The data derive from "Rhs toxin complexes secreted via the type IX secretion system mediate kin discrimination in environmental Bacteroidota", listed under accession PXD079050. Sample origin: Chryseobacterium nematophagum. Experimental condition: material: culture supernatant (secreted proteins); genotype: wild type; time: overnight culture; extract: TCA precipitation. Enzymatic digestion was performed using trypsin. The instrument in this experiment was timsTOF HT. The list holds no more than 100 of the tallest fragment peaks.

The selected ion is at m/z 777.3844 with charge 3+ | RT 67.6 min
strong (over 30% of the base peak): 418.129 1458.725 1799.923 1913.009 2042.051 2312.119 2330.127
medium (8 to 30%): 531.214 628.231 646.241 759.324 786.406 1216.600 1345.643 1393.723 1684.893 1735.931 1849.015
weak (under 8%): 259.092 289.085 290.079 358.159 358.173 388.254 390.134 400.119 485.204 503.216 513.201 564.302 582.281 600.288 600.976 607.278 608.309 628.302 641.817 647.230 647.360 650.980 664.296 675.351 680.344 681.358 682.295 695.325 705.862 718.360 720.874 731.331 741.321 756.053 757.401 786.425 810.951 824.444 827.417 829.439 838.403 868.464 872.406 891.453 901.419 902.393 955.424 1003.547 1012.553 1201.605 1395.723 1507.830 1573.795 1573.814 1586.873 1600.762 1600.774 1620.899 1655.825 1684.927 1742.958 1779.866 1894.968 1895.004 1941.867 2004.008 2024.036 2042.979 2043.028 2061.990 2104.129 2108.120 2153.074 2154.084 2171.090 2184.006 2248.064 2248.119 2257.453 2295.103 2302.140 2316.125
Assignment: (+27.99)-MEELDLILESVKHDM(+15.99)DAAVK (favoured)
Identified fragments: int EE 259.092 | b2+ 289.085 | int ELD 358.159 | y4+ 388.254 | a3+ 390.134 | b3-H2O+ 400.119 | b3+ 418.129 | a4+ 503.216 | b4-H2O+ 513.201 | b4+ 531.214 | y11-NH3++ 600.288 | b5-H2O+ 628.231 | b5+ 646.241 | y18+++ 681.358 | b12-H2O++ 705.862 | a6+ 731.331 | p-CH4SO+++ 756.053 | b6+ 759.324 | y14++ 786.406 | y8-CH4SO+ 838.403 | b7+ 872.406 | y16-H2O++ 891.453 | y11+ 1216.600 | y12+ 1345.643 | y13+ 1458.725 | y15-CH4SO+ 1620.899 | y15+ 1684.893 | y16-CH4SO+ 1735.931 | y16+ 1799.923 | y17-CH4SO+ 1849.015 | y17-H2O+ 1895.004 | y17+ 1913.009 | y18-H2O+ 2024.036 | y18+ 2042.051 | y19-H2O+ 2153.074 | y19+ 2171.090 | b19+ 2184.006 | p+ 2330.127